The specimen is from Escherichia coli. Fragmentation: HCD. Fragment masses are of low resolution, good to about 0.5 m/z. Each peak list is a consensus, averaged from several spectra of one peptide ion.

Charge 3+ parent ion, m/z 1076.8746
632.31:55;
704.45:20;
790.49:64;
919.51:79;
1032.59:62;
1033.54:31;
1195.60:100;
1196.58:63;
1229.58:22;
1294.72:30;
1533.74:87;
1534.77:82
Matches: {"ALTTDSMSSVFSGLVGAAPAAVYIESAAGTAAGGK": "60%"}
Peak identities: 632.31 is y8, 790.49 is y10, 919.51 is y11, 1032.59 is y12, 1033.54 is y12 iso1, 1195.60 is y13, 1196.58 is y13 iso1, 1294.72 is y14, 1533.74 is y17, 1534.77 is y17 iso1